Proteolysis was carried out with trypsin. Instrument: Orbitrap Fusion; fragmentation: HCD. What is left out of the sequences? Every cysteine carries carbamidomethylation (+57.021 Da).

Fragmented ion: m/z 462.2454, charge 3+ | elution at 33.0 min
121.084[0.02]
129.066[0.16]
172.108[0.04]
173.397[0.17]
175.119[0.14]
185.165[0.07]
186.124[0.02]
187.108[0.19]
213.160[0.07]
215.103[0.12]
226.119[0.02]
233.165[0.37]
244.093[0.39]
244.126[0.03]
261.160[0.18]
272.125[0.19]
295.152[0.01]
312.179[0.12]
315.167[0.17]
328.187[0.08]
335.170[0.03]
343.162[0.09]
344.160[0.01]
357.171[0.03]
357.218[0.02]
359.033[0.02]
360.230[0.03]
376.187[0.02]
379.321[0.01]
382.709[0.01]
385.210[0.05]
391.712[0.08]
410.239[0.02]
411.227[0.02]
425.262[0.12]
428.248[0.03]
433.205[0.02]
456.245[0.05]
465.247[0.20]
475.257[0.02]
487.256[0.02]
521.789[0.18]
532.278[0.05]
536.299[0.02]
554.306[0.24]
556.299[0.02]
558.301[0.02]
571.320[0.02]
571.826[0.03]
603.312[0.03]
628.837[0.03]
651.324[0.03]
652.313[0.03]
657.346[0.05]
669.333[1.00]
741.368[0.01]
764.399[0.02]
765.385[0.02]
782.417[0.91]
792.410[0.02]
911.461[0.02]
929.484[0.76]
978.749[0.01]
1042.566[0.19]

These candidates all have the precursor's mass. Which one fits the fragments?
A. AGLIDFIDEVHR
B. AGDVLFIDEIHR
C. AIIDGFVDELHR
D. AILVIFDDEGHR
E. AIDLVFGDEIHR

Option B.

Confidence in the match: 99%
Labelled peaks: y1 175.119; y2 312.179; y3 425.262; y4 554.306; y5 669.333; y5++ 335.170; y6 782.417; y6++ 391.712; y7 929.484; y7++ 465.247; y8 1042.566; y8++ 521.789; y9++ 571.320; y10++ 628.837; y11++ 657.346; b2 129.066; b3 244.093; b4 343.162; b5 456.245; b6 603.312; y2-NH3 295.152; y4-H2O 536.299; y5-H2O 651.324; y6-H2O 764.399; y6-NH3 765.385; y6-H2O++ 382.709; a4 315.167; a5 428.248; int VL-CO 185.165; int DV-CO 187.108; int VL 213.160; int DV 215.103; int LF-CO 233.165; int LF 261.160; int GDV 272.125; int DVL 328.187; int VLF 360.230; int FID 376.187; int GDVL 385.210; int DVLF 475.257